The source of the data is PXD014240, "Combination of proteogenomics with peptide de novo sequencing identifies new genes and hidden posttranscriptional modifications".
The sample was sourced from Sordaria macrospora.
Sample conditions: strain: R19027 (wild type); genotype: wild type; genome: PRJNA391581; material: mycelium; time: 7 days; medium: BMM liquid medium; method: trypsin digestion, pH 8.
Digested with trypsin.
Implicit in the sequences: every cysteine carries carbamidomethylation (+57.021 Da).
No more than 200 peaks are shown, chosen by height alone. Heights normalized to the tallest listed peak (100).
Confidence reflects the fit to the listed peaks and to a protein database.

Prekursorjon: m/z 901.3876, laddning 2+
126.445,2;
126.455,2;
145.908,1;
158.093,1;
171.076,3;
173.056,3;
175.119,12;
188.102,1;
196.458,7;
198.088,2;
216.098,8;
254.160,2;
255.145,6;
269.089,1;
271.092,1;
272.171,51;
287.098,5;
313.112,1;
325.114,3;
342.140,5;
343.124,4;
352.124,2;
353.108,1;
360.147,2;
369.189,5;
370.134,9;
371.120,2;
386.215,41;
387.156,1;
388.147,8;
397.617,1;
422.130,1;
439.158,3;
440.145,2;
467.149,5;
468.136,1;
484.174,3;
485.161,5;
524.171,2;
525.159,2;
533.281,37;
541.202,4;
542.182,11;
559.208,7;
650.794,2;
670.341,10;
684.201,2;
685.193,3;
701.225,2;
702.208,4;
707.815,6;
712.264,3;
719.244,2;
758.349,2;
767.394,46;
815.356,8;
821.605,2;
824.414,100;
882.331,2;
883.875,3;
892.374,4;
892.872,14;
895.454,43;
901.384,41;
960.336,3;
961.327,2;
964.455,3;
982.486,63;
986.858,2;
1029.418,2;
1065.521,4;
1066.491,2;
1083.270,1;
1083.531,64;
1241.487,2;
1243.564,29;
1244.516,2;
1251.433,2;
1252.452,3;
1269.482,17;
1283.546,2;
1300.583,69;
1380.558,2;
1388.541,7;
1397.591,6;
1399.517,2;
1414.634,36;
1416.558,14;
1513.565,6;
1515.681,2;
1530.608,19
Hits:
* GDNTNGCTSAGPHFNPR (0.99)
Monoisotopic mass: 1800.7598 Da
Mass error: +0.5 ppm
Share of listed intensity explained: 90%
Cleavages seen: 15 of 16
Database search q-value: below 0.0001
Protein match: Superoxide dismutase [Cu-Zn] (SMACR_05035, A0A8S9A5J0)
Protein positions: 52-68
Precursor neutral mass: 1800.761 Da
Cleavage: one end was not made by the enzyme
Stretches of unproven order: G1-D2
Ion assignments: 175.119 (y1), 272.171 (y2), 386.215 (y3), 533.281 (y4), 670.341 (y5), 767.394 (y6), 824.414 (y7), 895.454 (y8), 982.486 (y9), 1083.531 (y10), 1243.564 (y11), 1300.583 (y12), 650.794 (y12++), 1414.634 (y13), 707.815 (y13++), 1515.681 (y14), 758.349 (y14++), 815.356 (y15++), 173.056 (b2), 287.098 (b3), 388.147 (b4), 559.208 (b6), 719.244 (b7), 1269.482 (b13), 1416.558 (b14), 1530.608 (b15), 158.093 (y1-NH3), 254.160 (y2-H2O), 255.145 (y2-NH3), 369.189 (y3-NH3), 1065.521 (y10-H2O), 1283.546 (y12-NH3), 1397.591 (y13-NH3), 269.089 (b3-H2O), 370.134 (b4-H2O), 371.120 (b4-NH3), 484.174 (b5-H2O), 485.161 (b5-NH3), 541.202 (b6-H2O), 542.182 (b6-NH3), 701.225 (b7-H2O), 702.208 (b7-NH3), 960.336 (b10-H2O), 1252.452 (b13-NH3), 1399.517 (b14-NH3), 1513.565 (b15-NH3), 1241.487 (a13), 892.374 (parent-H2O++), 892.872 (parent-NH3++), 901.384 (parent++), 188.102 (internal-NT-CO), 198.088 (internal-NT-H2O), 216.098 (internal-NT)